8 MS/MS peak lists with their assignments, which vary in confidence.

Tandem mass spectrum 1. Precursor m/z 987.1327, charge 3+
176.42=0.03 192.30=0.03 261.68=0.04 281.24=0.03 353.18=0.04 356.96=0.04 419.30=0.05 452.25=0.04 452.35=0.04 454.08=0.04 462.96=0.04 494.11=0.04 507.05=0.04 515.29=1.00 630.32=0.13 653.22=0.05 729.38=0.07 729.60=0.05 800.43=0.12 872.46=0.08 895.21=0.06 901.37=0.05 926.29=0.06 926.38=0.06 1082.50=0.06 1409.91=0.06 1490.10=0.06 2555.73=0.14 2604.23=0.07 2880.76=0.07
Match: EAGIVTEPLGEMVDSSGASEEAAVDPGSVR (confidence 60%) or other (confidence 40%)
Ion assignments: 353.18 b4-18; 452.25 b5-18; 515.29 y5; 630.32 y6; 729.38 y7; 800.43 y8

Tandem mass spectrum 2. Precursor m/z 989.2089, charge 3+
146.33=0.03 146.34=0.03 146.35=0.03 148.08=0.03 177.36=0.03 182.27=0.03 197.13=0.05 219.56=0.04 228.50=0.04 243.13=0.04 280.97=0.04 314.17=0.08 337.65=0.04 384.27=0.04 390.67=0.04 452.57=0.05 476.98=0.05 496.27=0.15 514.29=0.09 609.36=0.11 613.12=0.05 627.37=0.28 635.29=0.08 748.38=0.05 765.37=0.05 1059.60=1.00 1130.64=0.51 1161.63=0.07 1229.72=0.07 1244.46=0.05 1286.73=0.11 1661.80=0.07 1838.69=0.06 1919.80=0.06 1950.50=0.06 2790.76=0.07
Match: TVLEALPVATPGASAETAGVAPTASTAVATIK (confidence 60%) or other (confidence 40%)
Ion assignments: 197.13 int. PV; 243.13 int. LE; 314.17 int. LEA; 496.27 b5-18; 514.29 b5; 609.36 b6-18; 627.37 b6; 1059.60 y11; 1130.64 y12; 1286.73 y14

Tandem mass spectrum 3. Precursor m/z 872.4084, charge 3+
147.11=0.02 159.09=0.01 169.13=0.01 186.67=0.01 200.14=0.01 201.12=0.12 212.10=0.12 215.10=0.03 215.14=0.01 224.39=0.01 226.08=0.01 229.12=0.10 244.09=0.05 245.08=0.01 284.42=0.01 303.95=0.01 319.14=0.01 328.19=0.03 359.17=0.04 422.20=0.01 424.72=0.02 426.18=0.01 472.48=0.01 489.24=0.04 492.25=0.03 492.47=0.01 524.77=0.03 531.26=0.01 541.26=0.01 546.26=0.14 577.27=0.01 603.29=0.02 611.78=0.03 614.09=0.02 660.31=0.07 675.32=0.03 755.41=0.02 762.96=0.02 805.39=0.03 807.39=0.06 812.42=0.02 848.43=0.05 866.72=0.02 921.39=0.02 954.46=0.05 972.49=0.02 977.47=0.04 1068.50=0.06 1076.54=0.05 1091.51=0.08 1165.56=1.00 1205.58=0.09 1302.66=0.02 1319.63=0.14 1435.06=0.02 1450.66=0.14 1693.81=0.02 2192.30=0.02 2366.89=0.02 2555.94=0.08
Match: VEPVGHADTGLENMPNFSLDDMVK (confidence 90%)
Calculated mass: 2614.2043 Da
Precursor mass error: -0.4 ppm
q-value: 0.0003
From protein: Partitioning defective 3 homolog (Pard3, Q99NH2)
Protein positions: 250-273
Ion assignments: 147.11 y1; 201.12 a2; 212.10 int. PN; 226.08 int. EN-18; 229.12 b2; 244.09 int. EN; 359.17 int. PNF; 492.25 y4; 577.27 int. PVGHAD; 603.29 b12^2+; 660.31 b13^2+; 805.39 b8; 807.39 y7; 866.72 parent-17^3+; 954.46 y8; 1068.50 y9; 1076.54 b11; 1165.56 y10; 1205.58 b12; 1319.63 b13; 1450.66 b14

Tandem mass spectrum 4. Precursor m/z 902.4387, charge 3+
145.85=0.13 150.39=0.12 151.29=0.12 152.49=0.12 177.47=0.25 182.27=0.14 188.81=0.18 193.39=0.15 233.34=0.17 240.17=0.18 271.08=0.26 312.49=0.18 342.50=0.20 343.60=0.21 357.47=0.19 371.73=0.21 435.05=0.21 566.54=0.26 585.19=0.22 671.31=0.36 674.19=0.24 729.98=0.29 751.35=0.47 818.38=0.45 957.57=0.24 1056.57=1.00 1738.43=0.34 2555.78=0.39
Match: DASFHIFPATSTAESSPAANVSVVDGK (confidence 60%) or other (confidence 40%)
Ion assignments: 671.31 b6; 818.38 b7; 1056.57 y11

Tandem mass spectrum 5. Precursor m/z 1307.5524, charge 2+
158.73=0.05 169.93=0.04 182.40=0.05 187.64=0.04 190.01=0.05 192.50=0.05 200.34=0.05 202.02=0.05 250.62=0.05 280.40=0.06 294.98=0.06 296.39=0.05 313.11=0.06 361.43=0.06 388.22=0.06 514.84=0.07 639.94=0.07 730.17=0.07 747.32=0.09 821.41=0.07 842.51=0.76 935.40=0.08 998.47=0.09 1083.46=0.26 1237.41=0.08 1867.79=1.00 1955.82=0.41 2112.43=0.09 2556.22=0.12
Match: SENESLSPEESENVTGEESSGSMAK (confidence 60%) or other (confidence 40%)
Ion assignments: 313.11 b3-18; 747.32 b7; 1083.46 y11; 1867.79 y18

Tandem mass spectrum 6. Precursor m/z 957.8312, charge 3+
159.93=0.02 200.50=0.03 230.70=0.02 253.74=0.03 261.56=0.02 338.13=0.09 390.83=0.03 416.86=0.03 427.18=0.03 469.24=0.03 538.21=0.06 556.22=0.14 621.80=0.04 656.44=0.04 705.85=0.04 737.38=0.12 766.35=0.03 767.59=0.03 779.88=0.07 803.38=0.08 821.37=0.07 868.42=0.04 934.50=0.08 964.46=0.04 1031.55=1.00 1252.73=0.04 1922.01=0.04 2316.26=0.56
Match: EPEAEPPAPPQVSVEVALPPPVEHEVK (confidence 60%) or other (confidence 40%)
Ion assignments: 338.13 b3-18; 427.18 b4; 538.21 b5-18; 556.22 b5; 821.37 b8; 934.50 y8; 1031.55 y9; 2316.26 y22

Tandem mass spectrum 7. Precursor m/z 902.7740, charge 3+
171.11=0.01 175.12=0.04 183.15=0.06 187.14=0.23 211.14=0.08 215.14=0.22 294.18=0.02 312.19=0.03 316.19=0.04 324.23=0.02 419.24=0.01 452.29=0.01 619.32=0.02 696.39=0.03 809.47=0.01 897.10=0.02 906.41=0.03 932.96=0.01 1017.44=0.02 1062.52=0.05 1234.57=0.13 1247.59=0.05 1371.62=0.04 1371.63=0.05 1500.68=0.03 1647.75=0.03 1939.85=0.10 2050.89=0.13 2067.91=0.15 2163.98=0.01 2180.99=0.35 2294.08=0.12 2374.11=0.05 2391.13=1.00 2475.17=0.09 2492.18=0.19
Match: TLTPIIQEYFEHGDTNEVAEMLR (confidence 99%)
Calculated mass: 2705.3007 Da
Precursor mass error: -0.2 ppm
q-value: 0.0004
From protein: Programmed cell death protein 4 (Pdcd4, Q61823)
Protein positions: 167-189
Ion assignments: 171.11 int. VA; 175.12 y1; 183.15 int. PI-28; 187.14 a2; 211.14 int. PI; 215.14 b2; 294.18 int. LTP-18; 312.19 int. LTP; 316.19 b3; 324.23 int. PII; 419.24 y3; 452.29 int. PIIQ; 619.32 y5; 897.10 parent-17^3+; 1062.52 y9; 1234.57 y11; 1371.63 y12; 1500.68 y13; 1647.75 y14; 1939.85 y16; 2050.89 y17-17; 2067.91 y17; 2163.98 y18-17; 2180.99 y18; 2294.08 y19; 2374.11 y20-17; 2391.13 y20; 2475.17 y21-17; 2492.18 y21

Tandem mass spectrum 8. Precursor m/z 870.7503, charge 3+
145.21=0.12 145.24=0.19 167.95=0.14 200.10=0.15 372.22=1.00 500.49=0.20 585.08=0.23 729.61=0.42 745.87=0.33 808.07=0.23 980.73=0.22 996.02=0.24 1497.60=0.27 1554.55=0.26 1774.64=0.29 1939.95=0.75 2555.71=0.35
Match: AGAGPDTTGSAQSQTVANSHSEALPGAK (confidence 60%) or other (confidence 40%)
Ion assignments: 200.10 b3; 372.22 y4; 1939.95 y20

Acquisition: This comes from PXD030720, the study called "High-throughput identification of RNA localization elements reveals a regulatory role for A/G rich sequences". The sample material stems from Mus musculus. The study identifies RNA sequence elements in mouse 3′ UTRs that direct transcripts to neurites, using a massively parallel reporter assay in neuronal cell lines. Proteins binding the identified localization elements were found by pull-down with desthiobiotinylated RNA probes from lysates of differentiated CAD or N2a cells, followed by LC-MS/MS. Proteins were subjected to digestion with trypsin. These spectra were measured on Q Exactive HF. Charge deconvolution was applied to those fragments whose charge was readable.